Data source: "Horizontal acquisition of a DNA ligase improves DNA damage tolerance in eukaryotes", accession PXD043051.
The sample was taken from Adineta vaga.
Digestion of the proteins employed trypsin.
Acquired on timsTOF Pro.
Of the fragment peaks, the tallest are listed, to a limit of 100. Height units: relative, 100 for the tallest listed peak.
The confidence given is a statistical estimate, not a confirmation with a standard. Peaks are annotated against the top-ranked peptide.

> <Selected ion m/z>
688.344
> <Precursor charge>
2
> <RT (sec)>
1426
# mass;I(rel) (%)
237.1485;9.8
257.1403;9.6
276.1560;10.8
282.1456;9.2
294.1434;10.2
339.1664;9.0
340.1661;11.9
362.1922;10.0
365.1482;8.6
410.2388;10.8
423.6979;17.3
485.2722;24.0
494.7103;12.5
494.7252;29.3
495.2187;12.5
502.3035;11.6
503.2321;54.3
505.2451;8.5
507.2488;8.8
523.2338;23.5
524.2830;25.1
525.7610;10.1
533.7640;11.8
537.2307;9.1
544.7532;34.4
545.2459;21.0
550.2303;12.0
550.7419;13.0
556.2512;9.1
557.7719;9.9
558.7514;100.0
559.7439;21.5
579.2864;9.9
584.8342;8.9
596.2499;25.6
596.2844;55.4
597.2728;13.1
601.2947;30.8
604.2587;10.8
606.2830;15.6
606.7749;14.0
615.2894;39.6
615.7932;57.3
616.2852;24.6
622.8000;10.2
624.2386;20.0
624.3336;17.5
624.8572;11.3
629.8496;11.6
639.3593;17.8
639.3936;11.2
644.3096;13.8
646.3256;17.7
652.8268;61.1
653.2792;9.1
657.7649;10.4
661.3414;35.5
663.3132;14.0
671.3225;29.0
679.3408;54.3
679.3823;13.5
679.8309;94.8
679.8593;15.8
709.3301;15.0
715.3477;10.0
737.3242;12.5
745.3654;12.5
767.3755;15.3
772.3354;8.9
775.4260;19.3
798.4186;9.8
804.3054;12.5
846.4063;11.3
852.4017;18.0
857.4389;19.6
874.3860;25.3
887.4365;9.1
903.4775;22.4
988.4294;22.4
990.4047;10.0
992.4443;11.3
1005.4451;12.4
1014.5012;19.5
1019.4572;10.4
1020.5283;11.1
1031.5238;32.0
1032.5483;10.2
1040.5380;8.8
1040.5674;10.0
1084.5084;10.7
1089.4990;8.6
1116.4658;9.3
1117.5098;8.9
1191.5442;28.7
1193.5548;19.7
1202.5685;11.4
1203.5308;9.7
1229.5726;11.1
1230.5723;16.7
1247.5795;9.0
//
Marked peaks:
  502.30 y4
  639.36 y5 +H
  903.48 y7 +E(+21.98)L
  1031.52 y8 +Q
  1191.54 y9 +C(+57.02)
  596.28 y9^2
  652.83 y10^2 +L
  624.24 b5
  737.32 b6 +L
  874.39 b7 +H
  988.43 b8 +N
  494.71 b8^2
  1116.47 b9 +Q
  558.75 b9^2
  1229.57 b10 +L
  615.29 b10^2
  485.27 y4-NH3
  1014.50 y8-NH3
  644.31 y10-NH3^2
  550.23 b9-NH3^2
  606.28 b10-H2O^2
  606.77 b10-NH3^2
  596.25 a5
  709.33 a6
  679.34 precursor-H2O^2
  679.83 precursor-NH3^2
  615.79 b10^2+i
  1230.57 b10+i
Best match: ALC(+57.02)QELHNQLK with a sodium ion in place of a proton (+21.982 Da); the site is not settled
How sure: 0.90
Observed mass: 1374.673 Da